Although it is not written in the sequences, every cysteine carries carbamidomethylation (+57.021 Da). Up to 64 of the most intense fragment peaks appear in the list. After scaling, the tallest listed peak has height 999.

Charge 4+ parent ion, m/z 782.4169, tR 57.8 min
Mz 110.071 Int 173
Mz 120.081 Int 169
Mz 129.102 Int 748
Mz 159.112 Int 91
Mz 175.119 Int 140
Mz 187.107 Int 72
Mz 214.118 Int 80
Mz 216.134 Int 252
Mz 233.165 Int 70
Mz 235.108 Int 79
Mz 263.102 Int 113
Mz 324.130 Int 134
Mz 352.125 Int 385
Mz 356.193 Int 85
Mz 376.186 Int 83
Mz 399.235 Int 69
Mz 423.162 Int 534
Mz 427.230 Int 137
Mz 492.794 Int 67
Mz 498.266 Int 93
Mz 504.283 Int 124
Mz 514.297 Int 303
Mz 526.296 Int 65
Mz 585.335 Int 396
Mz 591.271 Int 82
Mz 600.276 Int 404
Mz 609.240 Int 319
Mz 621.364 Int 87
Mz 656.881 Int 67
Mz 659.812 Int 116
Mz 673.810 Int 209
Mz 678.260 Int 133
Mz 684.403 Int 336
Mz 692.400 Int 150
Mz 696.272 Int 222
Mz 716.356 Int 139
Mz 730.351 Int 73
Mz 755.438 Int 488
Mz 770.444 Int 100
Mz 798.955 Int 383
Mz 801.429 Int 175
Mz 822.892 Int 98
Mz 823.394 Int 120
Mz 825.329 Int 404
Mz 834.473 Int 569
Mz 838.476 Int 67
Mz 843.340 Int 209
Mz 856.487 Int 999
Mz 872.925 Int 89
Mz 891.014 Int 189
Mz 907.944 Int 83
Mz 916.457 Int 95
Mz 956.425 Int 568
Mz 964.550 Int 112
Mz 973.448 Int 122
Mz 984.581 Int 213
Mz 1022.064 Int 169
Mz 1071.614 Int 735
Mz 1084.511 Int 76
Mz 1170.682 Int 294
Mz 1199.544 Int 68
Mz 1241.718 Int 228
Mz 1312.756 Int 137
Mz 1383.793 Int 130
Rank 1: (+42.01)-GDHAWSFLKDFLAGGVAAAVSKTAVAPIER
Reliability: very high
PTMs: acetylation on the N-terminus
Elemental formula: C143H220N38O41
Calculated monoisotopic mass: 3125.6298 Da
Explained intensity: 86%
Protein's organism: Homo sapiens
Neutral mass: 3125.638 Da
Annotation: imm. H 110.07; imm. F 120.08; int VS-CO 159.11; y1 175.12; int VS 187.11; int GGV 214.12; int SK 216.13; int SF 235.11; int DF 263.10; a3 324.13; b3 352.13; int DFL 376.19; y3-H2O 399.24; b4 423.16; y9++ 492.79; int FLKD 504.28; y4 514.30; y5 585.34; b10-H2O++ 591.27; b10++ 600.28; b5 609.24; y12++ 621.36; y13++ 656.88; b11++ 673.81; b6-H2O 678.26; y6 684.40; y14++ 692.40; b6 696.27; b12++ 730.35; y7 755.44; y16++ 770.44; y17++ 798.96; b15++ 822.89; b15++ iso1 823.39; b7-H2O 825.33; y18++ 834.47; y8-H2O 838.48; b7 843.34; y8 856.49; y19++ 891.01; b17++ 907.94; b8 956.43; y20++ 964.55; y9 984.58; y21++ 1022.06; y10 1071.61; b9 1084.51; y11 1170.68; b10 1199.54; y12 1241.72; y13 1312.76; y14 1383.79

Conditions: The material is from Homo sapiens. Sample conditions: material: right atrium biopsy; clinical group: mitral valve regurgitation; fraction: 6. The protease here was trypsin. Instrument used: Q Exactive. Fragmentation used: HCD.